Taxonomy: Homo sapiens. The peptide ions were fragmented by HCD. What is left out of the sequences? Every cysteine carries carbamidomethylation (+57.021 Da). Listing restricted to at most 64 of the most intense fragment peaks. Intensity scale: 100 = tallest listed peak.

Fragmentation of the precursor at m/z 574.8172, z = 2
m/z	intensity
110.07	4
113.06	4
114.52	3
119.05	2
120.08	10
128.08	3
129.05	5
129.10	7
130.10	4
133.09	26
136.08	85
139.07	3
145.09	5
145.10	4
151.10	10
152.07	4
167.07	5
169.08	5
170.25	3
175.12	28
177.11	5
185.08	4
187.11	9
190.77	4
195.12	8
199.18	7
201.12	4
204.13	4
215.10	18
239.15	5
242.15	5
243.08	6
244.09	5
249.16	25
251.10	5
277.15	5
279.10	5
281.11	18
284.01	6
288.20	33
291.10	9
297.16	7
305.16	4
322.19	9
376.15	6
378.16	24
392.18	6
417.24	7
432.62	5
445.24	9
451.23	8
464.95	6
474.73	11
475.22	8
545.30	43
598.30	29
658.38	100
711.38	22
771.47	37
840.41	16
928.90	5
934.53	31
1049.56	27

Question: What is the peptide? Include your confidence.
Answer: VDYIIQELR
How sure: 0.99

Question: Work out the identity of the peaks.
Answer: y5 658.38, Imm-Y 136.08, y4 545.30, y6 771.47, y2 288.20, y7 934.53, y1 175.12, y8 1049.56, internal YI-CO 249.16, b3 378.16, b2 215.10, a2 187.11, y3 417.24, internal DYI 392.18, internal IQ 242.15, internal DY 279.10, internal DY-CO 251.10, internal YI 277.15

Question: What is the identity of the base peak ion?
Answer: Identity of m/z 658.38: y5 - the last 5 residues (IQELR), charge 1+.

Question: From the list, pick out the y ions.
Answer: y1, y2, y3, y4, y5, y6, y7 and y8.